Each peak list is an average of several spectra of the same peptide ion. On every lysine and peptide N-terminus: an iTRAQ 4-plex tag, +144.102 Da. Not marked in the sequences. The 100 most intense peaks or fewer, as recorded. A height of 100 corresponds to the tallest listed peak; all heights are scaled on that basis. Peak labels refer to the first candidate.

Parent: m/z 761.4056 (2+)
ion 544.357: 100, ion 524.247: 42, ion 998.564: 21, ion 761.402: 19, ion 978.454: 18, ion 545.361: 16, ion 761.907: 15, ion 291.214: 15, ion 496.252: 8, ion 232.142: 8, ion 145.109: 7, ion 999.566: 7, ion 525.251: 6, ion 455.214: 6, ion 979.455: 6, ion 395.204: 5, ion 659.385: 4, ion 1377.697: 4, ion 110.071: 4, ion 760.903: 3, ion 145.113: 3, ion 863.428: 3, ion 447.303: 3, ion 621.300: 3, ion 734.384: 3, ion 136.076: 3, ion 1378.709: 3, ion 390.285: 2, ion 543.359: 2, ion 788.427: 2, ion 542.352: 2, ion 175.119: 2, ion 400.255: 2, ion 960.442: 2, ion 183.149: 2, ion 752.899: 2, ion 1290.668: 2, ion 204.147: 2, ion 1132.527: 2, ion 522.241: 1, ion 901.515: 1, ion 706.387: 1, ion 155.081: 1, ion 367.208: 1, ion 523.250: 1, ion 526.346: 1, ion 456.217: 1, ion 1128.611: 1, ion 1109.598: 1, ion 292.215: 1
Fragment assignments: y4 (544.357), b3 (524.247), y8 (998.564), prec^2 (761.402), b7 (978.454), y4 iso1 (545.361), prec^2 iso1 (761.907), y1 (291.214), a3 (496.252), b1 (232.142), cleaved tag (145.109), y8 iso1 (999.566), b3 iso1 (525.251), PLED internal (455.214), b7 iso1 (979.455), b2 (395.204), y5 (659.385), b6 (863.428), y3 (447.303), b4 (621.300), b5 (734.384), imm Y (136.076), y2 (390.285), y6 (788.427), b7-18 (960.442), prec-17^2 (752.899), y10 (1290.668), a1 (204.147), b9 (1132.527), y7 (901.515), a5 (706.387), PG internal (155.081), a2 (367.208), y4-18 (526.346), PLED internal iso1 (456.217), y9-18 (1109.598), y1 iso1 (292.215)
Top hit: SYEPLEDPGVK 0.99
PTMs: only the fixed ones
Formula: C63[13C]6H108N14[15N]2O22
Backbone bonds with an ion: 10 of 10
Order taken from the database: none

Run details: The analysed material came from Plasmodium falciparum. The experiment used HCD for fragmentation.